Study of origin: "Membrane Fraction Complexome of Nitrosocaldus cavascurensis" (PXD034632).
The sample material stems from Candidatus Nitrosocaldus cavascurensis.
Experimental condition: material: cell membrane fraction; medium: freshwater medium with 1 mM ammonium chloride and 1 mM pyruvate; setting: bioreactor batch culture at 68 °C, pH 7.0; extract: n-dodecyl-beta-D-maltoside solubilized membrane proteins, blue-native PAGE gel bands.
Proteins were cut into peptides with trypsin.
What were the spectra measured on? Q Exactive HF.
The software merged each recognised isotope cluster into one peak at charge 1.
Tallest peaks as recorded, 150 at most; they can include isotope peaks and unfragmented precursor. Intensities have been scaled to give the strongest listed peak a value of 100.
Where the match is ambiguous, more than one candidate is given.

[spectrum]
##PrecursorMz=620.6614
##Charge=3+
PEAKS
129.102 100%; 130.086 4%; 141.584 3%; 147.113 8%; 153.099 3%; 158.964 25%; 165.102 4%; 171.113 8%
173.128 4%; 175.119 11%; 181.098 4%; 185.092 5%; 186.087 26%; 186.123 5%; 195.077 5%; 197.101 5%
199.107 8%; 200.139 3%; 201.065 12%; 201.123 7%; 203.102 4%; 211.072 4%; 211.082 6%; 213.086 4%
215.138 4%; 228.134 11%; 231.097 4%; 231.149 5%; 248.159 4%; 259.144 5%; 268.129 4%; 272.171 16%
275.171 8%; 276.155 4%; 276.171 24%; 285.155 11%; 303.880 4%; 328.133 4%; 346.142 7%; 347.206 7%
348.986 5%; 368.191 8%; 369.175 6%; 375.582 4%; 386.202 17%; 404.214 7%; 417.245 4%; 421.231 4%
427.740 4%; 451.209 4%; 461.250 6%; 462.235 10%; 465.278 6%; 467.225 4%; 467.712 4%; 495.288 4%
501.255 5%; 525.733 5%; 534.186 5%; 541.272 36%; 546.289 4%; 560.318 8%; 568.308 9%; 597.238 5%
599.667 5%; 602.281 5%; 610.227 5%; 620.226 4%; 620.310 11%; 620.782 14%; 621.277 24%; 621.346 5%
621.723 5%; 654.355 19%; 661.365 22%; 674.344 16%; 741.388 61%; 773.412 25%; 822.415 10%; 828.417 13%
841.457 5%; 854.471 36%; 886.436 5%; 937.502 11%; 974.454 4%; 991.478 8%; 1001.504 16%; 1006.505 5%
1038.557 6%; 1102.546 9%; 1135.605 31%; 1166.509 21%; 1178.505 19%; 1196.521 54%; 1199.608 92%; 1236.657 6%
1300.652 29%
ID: FKANVTPTM[Oxidation]LSLHEGAK - 99%
Formula: C82H134N22O25S | Monoisotopic mass: 1858.9611 Da | Precursor mass error: +0.7 ppm | Explained intensity: 58% | Cleavages seen: 14 of 16 | Protein: A-type ATP synthase subunit I (NCAV_0070, A0A2K5ANQ4) | Location: 253-269 | Neutral mass: 1858.962 Da
Marked peaks: 129.102: y1-H2O, 1199.608: y11, 741.388: y7, 541.272: y5, 854.471: y8, 1135.605: y11-CH4SO, 1300.652: y12, 186.087: AN internal, 276.171: b2, 661.365: b6, 654.355: y6, 386.202: y4-H2O, 1001.504: y9, 937.502: y9-CH4SO, 285.155: ANV internal, 1102.546: y10, 560.318: b5, 275.171: y3, 199.107: TP internal, 147.113: y1, 171.113: TP-CO internal, 201.123: y2-NH3, 346.142: PTM[Oxidation] internal, 404.214: y4, 347.206: b3, 1038.557: y10-CH4SO, 1236.657: y12-CH4SO, 461.250: b4, 501.255: y9++, 1006.505: b9, 259.144: b2-NH3, 841.457: b8-H2O, 427.740: y8++, 165.102: b3-H2O++, 130.086: y1-NH3, 181.098: TP-H2O internal, 328.133: PTM[Oxidation]-H2O internal, 421.231: b8-H2O++, 467.225: SLHE internal, 200.139: y2-H2O